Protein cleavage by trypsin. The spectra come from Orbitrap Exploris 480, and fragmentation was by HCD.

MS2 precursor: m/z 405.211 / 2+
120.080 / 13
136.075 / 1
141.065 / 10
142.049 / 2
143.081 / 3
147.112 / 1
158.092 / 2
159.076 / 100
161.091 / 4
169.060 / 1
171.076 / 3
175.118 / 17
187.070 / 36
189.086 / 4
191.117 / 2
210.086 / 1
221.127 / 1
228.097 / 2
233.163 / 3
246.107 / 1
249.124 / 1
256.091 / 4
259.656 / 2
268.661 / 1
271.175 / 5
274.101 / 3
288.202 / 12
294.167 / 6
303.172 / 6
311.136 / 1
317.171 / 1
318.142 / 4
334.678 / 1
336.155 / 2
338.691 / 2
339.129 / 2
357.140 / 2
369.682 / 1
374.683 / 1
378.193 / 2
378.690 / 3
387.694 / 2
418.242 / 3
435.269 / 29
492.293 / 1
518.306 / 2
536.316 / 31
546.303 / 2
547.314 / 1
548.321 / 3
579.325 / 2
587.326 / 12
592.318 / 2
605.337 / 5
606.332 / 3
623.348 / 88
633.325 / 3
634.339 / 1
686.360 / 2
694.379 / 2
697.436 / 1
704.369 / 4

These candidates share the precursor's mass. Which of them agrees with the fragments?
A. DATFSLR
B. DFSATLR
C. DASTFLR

Candidate C.

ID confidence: confident
Peak labels:
mz,ion
120.080,imm F
158.092,y1-NH3
159.076,a2
161.091,internal ST-CO
169.060,b2-H2O
171.076,internal ST-H2O
175.118,y1
187.070,b2
189.086,internal ST
221.127,internal TF-CO
246.107,a3
249.124,internal TF
256.091,b3-H2O
259.656,y4-H2O²⁺
268.661,y4²⁺
271.175,y2-NH3
274.101,b3
288.202,y2
303.172,y5-H2O²⁺
318.142,internal STF-H2O
336.155,internal STF
338.691,y6-H2O²⁺
357.140,b4-H2O
418.242,y3-NH3
435.269,y3
518.306,y4-H2O
536.316,y4
605.337,y5-H2O
623.348,y5
694.379,y6